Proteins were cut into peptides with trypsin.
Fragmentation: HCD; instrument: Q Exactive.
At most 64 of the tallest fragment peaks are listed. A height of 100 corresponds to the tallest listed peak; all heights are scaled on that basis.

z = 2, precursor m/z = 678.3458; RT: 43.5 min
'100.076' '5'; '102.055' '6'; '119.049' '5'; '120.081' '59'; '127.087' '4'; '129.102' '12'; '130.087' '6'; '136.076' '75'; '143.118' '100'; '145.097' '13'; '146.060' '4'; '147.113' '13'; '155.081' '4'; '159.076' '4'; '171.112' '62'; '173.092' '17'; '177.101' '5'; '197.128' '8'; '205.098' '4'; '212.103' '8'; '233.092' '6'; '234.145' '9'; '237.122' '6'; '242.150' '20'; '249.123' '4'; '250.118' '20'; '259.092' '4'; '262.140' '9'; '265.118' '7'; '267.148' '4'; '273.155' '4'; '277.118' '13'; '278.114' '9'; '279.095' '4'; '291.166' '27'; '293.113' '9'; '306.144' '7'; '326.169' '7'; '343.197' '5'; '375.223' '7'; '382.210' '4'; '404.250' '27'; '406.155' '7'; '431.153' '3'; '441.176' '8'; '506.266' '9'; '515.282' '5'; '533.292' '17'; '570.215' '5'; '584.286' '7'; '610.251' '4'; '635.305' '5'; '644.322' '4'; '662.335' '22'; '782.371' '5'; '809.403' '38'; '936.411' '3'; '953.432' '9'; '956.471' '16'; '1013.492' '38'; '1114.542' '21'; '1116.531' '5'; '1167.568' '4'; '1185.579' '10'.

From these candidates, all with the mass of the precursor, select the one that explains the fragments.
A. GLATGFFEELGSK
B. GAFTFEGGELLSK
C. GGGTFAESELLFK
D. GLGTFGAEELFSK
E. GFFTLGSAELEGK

Candidate A. Matching the b and y ions to the spectrum gives 14 for A, 2 for B, 1 for C, 4 for D and 2 for E.

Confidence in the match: very high
Labelled peaks:
  102.06 E immonium
  120.08 F immonium
  129.10 y1-18
  130.09 y1-17
  143.12 a2
  145.10 AT-28 internal
  147.11 y1
  155.08 AT-18 internal
  159.08 TG internal
  171.11 b2
  173.09 AT internal
  177.10 GF-28 internal
  205.10 GF internal
  234.15 y2
  242.15 b3
  249.12 FE-28 internal
  259.09 EE internal
  273.16 y3-18
  277.12 FE internal
  291.17 y3
  306.14 TGF internal
  343.20 b4
  382.21 b5-18
  404.25 y4
  515.28 y5-18
  533.29 y5
  584.29 y11-18^2
  644.32 y6-18
  662.34 y6
  809.40 y7
  956.47 y8
  1013.49 y9
  1114.54 y10
  1167.57 y11-18
  1185.58 y11